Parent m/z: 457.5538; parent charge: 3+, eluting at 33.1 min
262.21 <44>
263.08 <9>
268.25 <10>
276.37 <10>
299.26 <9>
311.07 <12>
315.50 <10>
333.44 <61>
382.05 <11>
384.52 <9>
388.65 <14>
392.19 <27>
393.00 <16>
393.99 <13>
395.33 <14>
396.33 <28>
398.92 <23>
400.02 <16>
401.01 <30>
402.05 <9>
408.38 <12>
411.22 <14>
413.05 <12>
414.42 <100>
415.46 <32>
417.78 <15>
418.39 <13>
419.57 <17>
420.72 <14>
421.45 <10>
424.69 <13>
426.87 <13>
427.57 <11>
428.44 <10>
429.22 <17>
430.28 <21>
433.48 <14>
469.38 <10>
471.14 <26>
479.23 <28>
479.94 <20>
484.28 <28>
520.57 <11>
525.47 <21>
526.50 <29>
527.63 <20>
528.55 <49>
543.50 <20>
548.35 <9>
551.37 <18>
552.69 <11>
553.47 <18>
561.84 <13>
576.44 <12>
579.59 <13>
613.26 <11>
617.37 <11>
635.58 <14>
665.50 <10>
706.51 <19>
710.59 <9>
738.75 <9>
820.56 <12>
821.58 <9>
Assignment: HEFHNYEPLGK - confident
Modifications: none
Elemental formula: C63H87N17O18
Precursor mass error: -1.4 ppm
Intensity explained: 29%
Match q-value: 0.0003
Assignments:
262.21 <44> <unknown>
263.08 <9> <unknown>
268.25 <10> <unknown>
276.37 <10> <b4++>
299.26 <9> <unknown>
311.07 <12> <unknown>
315.50 <10> <unknown>
333.44 <61> <b5++>
382.05 <11> <unknown>
384.52 <9> <unknown>
388.65 <14> <unknown>
392.19 <27> <unknown>
393.00 <16> <unknown>
393.99 <13> <unknown>
395.33 <14> <unknown>
396.33 <28> <b3-H2O or y4-H2O>
398.92 <23> <unknown>
400.02 <16> <unknown>
401.01 <30> <unknown>
402.05 <9> <unknown>
408.38 <12> <unknown>
411.22 <14> <unknown>
413.05 <12> <unknown>
414.42 <100> <y4>
415.46 <32> <y4 isotope>
417.78 <15> <unknown>
418.39 <13> <unknown>
419.57 <17> <unknown>
420.72 <14> <unknown>
421.45 <10> <unknown>
424.69 <13> <unknown>
426.87 <13> <unknown>
427.57 <11> <unknown>
428.44 <10> <unknown>
429.22 <17> <unknown>
430.28 <21> <unknown>
433.48 <14> <unknown>
469.38 <10> <unknown>
471.14 <26> <unknown>
479.23 <28> <b7++ or y8++>
479.94 <20> <unknown>
484.28 <28> <unknown>
520.57 <11> <unknown>
525.47 <21> <unknown>
526.50 <29> <unknown>
527.63 <20> <unknown>
528.55 <49> <unknown>
543.50 <20> <y5>
548.35 <9> <unknown>
551.37 <18> <b4>
552.69 <11> <unknown>
553.47 <18> <unknown>
561.84 <13> <unknown>
576.44 <12> <unknown>
579.59 <13> <unknown>
613.26 <11> <unknown>
617.37 <11> <y10++>
635.58 <14> <unknown>
665.50 <10> <unknown>
706.51 <19> <y6>
710.59 <9> <unknown>
738.75 <9> <unknown>
820.56 <12> <y7>
821.58 <9> <unknown>

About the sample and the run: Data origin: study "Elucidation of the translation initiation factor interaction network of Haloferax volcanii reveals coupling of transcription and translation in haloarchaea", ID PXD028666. In terms of species, the sample is from Haloferax volcanii. The sample: material: cytoplasmic extract, nickel affinity eluate; extract: His6-tag co-affinity isolation, tryptic digest. Protease for the digest: trypsin. Mass spectrometer LTQ Orbitrap Velos, fragmentation CID. MS2 resolution: low (0.5 m/z tolerance).